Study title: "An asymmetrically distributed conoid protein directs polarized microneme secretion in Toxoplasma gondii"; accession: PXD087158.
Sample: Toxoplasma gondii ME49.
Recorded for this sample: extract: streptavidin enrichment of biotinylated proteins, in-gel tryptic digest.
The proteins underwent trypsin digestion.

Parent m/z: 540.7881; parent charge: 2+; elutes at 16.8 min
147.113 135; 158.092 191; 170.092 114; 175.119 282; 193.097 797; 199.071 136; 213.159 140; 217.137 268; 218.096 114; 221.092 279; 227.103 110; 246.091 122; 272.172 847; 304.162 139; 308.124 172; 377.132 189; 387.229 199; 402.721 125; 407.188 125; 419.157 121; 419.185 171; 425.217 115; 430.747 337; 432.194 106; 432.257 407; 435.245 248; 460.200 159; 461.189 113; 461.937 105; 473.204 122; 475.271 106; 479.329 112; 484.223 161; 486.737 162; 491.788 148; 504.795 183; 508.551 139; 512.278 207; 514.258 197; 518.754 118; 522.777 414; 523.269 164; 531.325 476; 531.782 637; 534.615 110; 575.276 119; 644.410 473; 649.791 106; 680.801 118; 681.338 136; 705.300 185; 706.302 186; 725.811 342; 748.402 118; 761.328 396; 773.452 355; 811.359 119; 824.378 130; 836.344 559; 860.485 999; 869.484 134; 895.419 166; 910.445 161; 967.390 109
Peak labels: 158.092 (y1-NH3); 175.119 (y1); 193.097 (a2); 213.159 (internal IV); 221.092 (b2); 304.162 (y2); 308.124 (b3); 387.229 (y6(2+)); 419.157 (b4-H2O); 430.747 (y7(2+)); 432.257 (y3); 512.278 (y8(2+)); 531.325 (y4); 531.782 (parent-H2O(2+)); 644.410 (y5); 773.452 (y6); 860.485 (y7)
Best candidate: GYSEIVKER
Match probability: 0.99
Also possible: -
Calculated mass: 1079.5611 Da | Precursor error: +0.5 ppm | Explained intensity: 42% | Source protein: non-specific serine/threonine protein kinase (TGME49_253440, S8FAN7) | Residues: 385-393 | Precursor neutral mass: 1079.562 Da